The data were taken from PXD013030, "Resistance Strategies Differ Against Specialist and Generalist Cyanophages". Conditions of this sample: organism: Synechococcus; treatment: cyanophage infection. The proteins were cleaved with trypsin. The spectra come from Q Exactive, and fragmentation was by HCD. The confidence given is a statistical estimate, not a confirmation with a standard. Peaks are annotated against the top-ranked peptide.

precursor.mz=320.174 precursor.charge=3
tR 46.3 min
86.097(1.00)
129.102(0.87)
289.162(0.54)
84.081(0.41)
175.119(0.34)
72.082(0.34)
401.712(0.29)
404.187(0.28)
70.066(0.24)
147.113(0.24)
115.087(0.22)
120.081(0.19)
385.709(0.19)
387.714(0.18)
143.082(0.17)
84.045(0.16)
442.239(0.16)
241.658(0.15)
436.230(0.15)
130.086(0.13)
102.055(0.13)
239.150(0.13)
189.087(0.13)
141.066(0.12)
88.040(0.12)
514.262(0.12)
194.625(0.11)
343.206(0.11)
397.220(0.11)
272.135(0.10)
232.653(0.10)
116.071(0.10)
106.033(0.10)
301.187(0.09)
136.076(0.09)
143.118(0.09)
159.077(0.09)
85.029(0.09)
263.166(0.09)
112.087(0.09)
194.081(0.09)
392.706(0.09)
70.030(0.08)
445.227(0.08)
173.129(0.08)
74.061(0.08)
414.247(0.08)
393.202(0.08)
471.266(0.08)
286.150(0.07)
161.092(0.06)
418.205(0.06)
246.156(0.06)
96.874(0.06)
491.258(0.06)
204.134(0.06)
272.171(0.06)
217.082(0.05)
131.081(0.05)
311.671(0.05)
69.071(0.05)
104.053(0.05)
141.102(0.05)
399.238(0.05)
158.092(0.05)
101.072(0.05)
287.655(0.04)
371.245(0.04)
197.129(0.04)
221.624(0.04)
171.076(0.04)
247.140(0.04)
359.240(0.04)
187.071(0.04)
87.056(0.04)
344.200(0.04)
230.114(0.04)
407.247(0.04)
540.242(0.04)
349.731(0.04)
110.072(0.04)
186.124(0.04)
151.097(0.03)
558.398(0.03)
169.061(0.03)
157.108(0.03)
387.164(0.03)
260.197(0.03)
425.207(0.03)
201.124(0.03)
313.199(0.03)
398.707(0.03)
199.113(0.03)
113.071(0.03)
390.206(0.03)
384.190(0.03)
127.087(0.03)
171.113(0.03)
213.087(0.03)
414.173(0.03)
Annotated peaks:
| m/z | ion |
|---|---|
| 86.097 | imm. L/I |
| 129.102 | a_1 |
| 289.162 | y_2 |
| 175.119 | y_1 |
| 72.082 | imm. V |
| 401.712 | y_6(2+) |
| 404.187 | y_3 |
| 84.045 | imm. E-H2O |
| 442.239 | b_3 |
| 102.055 | imm. E |
| 88.040 | imm. D |
| 514.262 | internal REID |
| 272.135 | y_2-NH3 |
| 112.087 | imm. R-NH3 |
| 194.081 | y_3-NH3(2+) |
| 392.706 | b_6(2+) |
| 414.247 | a_3 |
| 393.202 | y_6-NH3(2+) |
| 399.238 | internal REI |
| 158.092 | y_1-NH3 |
| 221.624 | b_3(2+) |
| 87.056 | imm. N |
| 157.108 | y_1-H2O |
| 387.164 | y_3-NH3 |
| 313.199 | b_2 |
| 384.190 | b_6-NH3(2+) |
Peptide: (cam)-VREIDNR
Confidence in the match: 85%
Lower-ranked matches: something else - 15%
Molecular formula: C38H67N15O14; Calculated monoisotopic mass: 957.4992 Da; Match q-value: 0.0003; Neutral mass: 957.500 Da; Order not fixed by the main ion series: none